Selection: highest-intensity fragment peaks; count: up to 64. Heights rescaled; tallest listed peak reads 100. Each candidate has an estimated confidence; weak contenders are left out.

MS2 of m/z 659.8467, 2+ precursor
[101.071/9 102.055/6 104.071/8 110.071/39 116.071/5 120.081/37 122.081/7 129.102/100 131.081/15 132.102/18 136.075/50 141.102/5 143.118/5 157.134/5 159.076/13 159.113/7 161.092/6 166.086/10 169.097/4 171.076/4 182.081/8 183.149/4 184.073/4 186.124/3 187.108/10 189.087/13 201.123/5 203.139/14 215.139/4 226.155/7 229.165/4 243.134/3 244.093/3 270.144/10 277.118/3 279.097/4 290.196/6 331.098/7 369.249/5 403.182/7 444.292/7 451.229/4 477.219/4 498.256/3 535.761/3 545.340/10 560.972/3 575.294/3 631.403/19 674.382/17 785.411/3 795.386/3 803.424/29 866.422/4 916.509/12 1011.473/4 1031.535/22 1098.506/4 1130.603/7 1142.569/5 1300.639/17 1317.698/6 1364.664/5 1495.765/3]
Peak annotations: {"102.055": "immonium E", "132.102": "y(1)+", "161.092": "a(2)+", "171.076": "b(2)-H2O+", "189.087": "b(2)+", "270.144": "b(3)-H2O+", "403.182": "b(4)+", "444.292": "y(4)+", "498.256": "b(5)-H2O+", "535.761": "b(10)-H2O++", "545.340": "y(5)+", "674.382": "y(6)+", "785.411": "y(7)-H2O+", "803.424": "y(7)+", "916.509": "y(8)+", "1031.535": "y(9)+", "1130.603": "y(10)+"}
Putative peptide: TSVDLEETGRVL
Probability: 99%
Modifications: none
Matched intensity: 26%
Backbone bonds with an ion: 8 of 11
Protein's organism: Homo sapiens
Observed mass: 1317.679 Da

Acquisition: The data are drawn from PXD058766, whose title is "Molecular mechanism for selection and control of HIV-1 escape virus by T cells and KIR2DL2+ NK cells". Species in the dataset: Homo sapiens and Human immunodeficiency virus 1. Sample conditions: strain: CD4.221-C*12:02; material: B lymphoblastoid cells; treatment: HIV-1 NL4-3 PolV472A infection; genotype: virus Pol V472A mutant; time: 3 days post infection; extract: HLA class I peptides (W6/32 immunoprecipitation); fraction: even fraction pool. The workflow contained no protease digestion step. Mass spectrometer: Q Exactive HF.